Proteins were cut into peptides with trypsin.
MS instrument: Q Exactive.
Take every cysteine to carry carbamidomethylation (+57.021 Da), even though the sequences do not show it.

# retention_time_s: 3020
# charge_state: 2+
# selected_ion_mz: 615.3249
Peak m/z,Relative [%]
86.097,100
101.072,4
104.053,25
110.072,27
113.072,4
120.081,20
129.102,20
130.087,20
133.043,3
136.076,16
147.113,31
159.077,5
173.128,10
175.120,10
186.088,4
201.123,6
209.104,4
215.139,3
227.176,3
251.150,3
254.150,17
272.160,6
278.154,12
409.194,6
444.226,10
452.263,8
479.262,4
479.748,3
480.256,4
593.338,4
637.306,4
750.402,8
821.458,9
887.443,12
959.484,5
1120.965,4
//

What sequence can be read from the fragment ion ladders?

Given a precursor m/z of 615.3249 and a charge of 2+, the neutral mass equals 1228.635 Da.

y series, C-terminal end first, starting from the mass of water plus a proton (19.018):
y1 147.113: +128.095 = K
y2 278.154: +131.041 = M
y3 409.194: +131.040 = M
y5 637.306: +228.112 = a gap that fits D + L/I, or E + V, or M + P (order open)
y6 750.402: +113.096 = L/I
y7 887.443: +137.041 = H
The gap from the last y ion to the whole peptide (MH+) is 342.20, which corresponds to a gap that fits R + W (order open)

From a start of one proton (1.007), the b ions read from the N-terminal end:
b2 159.077: +158.070 = a gap that fits A + S, or G + T (order open)
b3 272.160: +113.083 = L/I
b5 480.256: +208.096 = a gap that fits A + H (order open)
b6 593.338: +113.082 = L/I
b8 821.458: +228.120 = a gap that fits D + L/I, or E + V (order open)
Step from the last b ion to MH+ less water: 390.17 = an unassigned stretch

Given the precursor mass, the b ion at 272.160 and the y ion at 887.443 break bonds that are 71.05 apart: A

Sequence with mass gaps: [gap 158.070]LAHL[gap 228.120]MMK. Any L could be I.

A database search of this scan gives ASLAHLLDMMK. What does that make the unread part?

158.070: AS, 158.069 by calculation
228.120: LD, 228.111 by calculation
Total: 1228.631 Da calculated, 1228.635 Da from the precursor.

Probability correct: 99%
Peak identities:
86.097	immonium L/I
104.053	immonium M
110.072	immonium H
129.102	y1-H2O
130.087	y1-NH3
147.113	y1
159.077	b2
173.128	int SL-CO
201.123	int SL
209.104	int AH
227.176	int LL
251.150	int HL
254.150	b3-H2O
272.160	b3
278.154	y2
409.194	y3
444.226	y7^2
452.263	a5
479.262	int HLLD
479.748	y8^2
480.256	b5
593.338	b6
637.306	y5
750.402	y6
821.458	b8
887.443	y7